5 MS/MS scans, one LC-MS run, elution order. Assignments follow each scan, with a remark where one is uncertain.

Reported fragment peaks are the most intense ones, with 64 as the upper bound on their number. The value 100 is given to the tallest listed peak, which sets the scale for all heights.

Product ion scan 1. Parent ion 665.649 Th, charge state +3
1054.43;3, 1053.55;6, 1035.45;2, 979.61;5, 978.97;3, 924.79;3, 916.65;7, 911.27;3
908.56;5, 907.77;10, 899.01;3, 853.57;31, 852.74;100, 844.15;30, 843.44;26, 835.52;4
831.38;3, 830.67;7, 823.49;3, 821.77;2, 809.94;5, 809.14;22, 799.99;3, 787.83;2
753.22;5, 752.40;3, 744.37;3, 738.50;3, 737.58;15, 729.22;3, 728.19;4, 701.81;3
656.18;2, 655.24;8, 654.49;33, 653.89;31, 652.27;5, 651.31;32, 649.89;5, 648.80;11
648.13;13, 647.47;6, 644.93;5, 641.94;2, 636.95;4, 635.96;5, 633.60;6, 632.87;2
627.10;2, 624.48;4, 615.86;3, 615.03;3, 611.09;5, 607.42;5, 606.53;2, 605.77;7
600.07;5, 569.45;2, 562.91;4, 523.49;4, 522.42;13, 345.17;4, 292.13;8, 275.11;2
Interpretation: no reliable match
Observed mass: 1993.925 Da

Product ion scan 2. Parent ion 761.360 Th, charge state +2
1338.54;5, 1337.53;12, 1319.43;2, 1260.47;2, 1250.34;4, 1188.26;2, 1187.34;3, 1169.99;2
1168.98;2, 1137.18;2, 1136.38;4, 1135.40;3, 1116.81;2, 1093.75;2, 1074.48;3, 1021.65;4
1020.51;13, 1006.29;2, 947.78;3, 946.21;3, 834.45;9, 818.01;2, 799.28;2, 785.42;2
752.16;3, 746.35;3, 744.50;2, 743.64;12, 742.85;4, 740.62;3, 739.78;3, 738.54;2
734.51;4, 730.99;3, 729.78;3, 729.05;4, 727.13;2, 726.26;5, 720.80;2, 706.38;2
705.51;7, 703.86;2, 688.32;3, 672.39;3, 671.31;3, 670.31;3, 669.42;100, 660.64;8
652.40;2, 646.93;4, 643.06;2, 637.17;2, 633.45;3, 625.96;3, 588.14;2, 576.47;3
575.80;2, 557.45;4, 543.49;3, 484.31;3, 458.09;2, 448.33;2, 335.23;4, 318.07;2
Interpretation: AISN(+0.98)DWEEQLSTK - fairly confident, 95%
Mods: deamidation on N4 | Backbone bonds with an ion: 8 of 12 | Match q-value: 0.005 | Observed mass: 1520.705 Da
Ions assigned: 335.23 [y3], 448.33 [y4], 484.31 [b5-H2O], 576.47 [y5], 625.96 [y10++], 669.42 [y11++], 671.31 [b6-NH3], 705.51 [y6], 706.38 [y6 13C], 834.45 [y7], 946.21 [b8], 1020.51 [y8], 1021.65 [y8 13C], 1074.48 [b9], 1337.53 [y11], 1338.54 [y11 13C]

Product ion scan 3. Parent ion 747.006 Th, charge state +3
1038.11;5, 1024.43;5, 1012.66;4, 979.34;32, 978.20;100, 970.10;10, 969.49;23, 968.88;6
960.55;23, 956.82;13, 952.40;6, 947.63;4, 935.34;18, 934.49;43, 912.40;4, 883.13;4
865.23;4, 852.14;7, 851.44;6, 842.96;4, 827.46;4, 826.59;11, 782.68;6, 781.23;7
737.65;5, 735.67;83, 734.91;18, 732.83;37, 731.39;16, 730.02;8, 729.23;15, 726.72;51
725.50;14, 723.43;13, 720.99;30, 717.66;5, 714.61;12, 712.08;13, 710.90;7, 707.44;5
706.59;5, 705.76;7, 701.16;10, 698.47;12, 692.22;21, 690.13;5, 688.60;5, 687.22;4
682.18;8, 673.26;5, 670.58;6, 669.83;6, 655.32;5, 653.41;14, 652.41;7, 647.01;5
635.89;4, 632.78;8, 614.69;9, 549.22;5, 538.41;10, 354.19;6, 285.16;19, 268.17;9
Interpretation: FHSSESGEEMTTLKDYVTR plus a sodium ion in place of a proton (+21.982 Da), site not determined - fairly confident, 90%
Observed mass: 2237.996 Da
Ions assigned: 285.16 [b2], 354.19 [b3-H2O], 538.41 [y4], 614.69 [y10++], 653.41 [y5], 673.26 [b12++], 720.99 [b13-H2O++], 826.59 [y14++], 851.44 [b15++], 865.23 [b8-H2O], 934.49 [y16++], 978.20 [y17++]

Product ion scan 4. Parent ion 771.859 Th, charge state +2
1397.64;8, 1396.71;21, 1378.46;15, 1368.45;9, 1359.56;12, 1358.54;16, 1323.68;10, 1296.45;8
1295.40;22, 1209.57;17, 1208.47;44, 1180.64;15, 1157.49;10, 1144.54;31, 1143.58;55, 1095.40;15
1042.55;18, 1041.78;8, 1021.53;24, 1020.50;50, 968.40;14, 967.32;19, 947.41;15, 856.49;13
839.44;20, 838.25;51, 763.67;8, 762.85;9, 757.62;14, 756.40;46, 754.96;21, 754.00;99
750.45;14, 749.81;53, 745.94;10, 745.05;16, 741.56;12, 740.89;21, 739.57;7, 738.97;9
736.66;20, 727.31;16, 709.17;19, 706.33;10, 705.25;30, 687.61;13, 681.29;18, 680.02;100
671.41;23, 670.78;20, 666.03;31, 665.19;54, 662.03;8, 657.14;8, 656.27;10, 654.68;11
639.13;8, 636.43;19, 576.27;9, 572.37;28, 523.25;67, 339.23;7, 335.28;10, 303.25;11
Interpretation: AISNDWEEQLSTK + a sodium ion in place of a proton (+21.982 Da) (site open) - fairly confident, 90%
Observed mass: 1541.703 Da
Ions assigned: 335.28 [y3], 523.25 [b5], 576.27 [y5], 636.43 [y10++], 680.02 [y11++], 705.25 [y6], 706.33 [y6 13C], 709.17 [b6], 762.85 [parent-H2O++], 838.25 [b7], 839.44 [b7 13C], 967.32 [b8], 968.40 [b8 13C], 1020.50 [y8], 1021.53 [y8 13C], 1095.40 [b9], 1157.49 [y9], 1208.47 [b10], 1209.57 [b10 13C], 1295.40 [b11], 1296.45 [b11 13C], 1358.54 [y11], 1359.56 [y11 13C], 1378.46 [b12-H2O], 1396.71 [b12], 1397.64 [b12 13C]

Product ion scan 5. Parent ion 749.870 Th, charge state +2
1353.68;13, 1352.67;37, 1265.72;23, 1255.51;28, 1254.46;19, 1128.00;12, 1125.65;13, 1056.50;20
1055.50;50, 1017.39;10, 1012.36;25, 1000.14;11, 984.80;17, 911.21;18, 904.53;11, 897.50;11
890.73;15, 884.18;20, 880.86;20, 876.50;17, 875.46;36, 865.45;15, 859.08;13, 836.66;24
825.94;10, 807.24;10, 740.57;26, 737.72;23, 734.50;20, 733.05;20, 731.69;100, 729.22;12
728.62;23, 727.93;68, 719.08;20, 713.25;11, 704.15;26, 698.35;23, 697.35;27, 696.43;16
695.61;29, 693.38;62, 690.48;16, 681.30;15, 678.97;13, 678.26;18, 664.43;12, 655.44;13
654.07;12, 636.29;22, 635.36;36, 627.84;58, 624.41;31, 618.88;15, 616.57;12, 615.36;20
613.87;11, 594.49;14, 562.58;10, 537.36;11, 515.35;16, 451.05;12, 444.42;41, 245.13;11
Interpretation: IMELDC(+57.02)TVAPLSK + a sodium ion in place of a proton (+21.982 Da) (site open) - fairly confident, 90%
Observed mass: 1497.725 Da
Ions assigned: 245.13 [b2], 444.42 [y4], 515.35 [y5], 624.41 [b5], 627.84 [y11++], 693.38 [y12++], 875.46 [y8], 876.50 [y8 13C], 1012.36 [y9], 1055.50 [b9], 1056.50 [b9 13C], 1125.65 [y10], 1254.46 [y11], 1265.72 [b11], 1352.67 [b12], 1353.68 [b12 13C]

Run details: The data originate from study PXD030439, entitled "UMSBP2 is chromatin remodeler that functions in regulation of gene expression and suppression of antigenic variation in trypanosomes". The sample material stems from Trypanosoma brucei. The study examines whether the Trypanosoma brucei zinc-finger protein UMSBP2 acts as a chromatin remodeler. Proteins binding UMSBP2 were captured from cell lysate on an affinity column carrying UMSBP2, eluted with high salt, separated by SDS-PAGE, and gel bands were identified by LC-MS/MS. Cell lysate passed over TbUMSBP2 affinity column; high-salt eluates separated by SDS-PAGE, bands excised and trypsin-digested; peptides analysed by LC-MS/MS on LTQ Orbitrap. The sample: material: cell lysate; treatment: affinity pull-down with TbUMSBP2 bait; extract: high-salt eluate, SDS-PAGE gel band, tryptic digest. Cleavage enzyme: trypsin. Acquisition details: instrument LTQ Orbitrap, fragmentation CID. Fragment masses are of low resolution, good to about 0.5 m/z.